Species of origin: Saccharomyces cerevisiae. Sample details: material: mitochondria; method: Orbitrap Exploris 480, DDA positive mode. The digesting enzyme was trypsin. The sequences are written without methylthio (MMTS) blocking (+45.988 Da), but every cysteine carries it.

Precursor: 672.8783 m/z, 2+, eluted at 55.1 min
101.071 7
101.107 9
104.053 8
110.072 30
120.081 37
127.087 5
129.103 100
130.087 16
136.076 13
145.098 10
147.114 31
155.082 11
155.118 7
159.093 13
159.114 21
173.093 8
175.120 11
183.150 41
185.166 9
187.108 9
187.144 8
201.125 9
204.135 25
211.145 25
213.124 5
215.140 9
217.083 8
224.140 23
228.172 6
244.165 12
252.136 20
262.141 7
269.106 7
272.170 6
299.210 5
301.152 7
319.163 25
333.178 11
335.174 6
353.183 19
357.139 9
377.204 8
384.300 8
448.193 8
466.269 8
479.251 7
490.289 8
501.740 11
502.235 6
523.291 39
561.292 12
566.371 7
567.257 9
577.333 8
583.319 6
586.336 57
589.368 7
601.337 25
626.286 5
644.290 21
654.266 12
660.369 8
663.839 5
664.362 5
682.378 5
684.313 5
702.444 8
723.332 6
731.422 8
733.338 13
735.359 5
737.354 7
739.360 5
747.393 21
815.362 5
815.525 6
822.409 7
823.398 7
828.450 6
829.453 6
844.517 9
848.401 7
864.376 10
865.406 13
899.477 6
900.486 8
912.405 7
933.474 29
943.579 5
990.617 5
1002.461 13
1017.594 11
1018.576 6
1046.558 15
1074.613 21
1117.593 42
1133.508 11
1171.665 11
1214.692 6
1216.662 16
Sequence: KVALWSVLDADK
Assignment confidence: 0.99
Modified residues: none | Molecular formula: C62H101N15O18 | Monoisotopic mass: 1343.7449 Da | Source protein: D-lactate dehydrogenase [cytochrome] 1, mitochondrial (DLD1, P32891) | Location: 437-448 | Organism: Saccharomyces cerevisiae | Observed mass: 1343.742 Da | Order not shown by the fragments: S6-V7, L8-D9
Ions assigned:
147.114 y1 +K
262.141 y2 +D
333.178 y3 +A
561.292 y5 +LD
747.393 y7 +SV
933.474 y8 +W
1046.558 y9 +L
1117.593 y10 +A
1216.662 y11 +V
228.172 b2 +KV
299.210 b3 +A
129.103 y1-H2O
130.087 y1-NH3
211.145 b2-NH3
101.107 a1
159.093 immonium W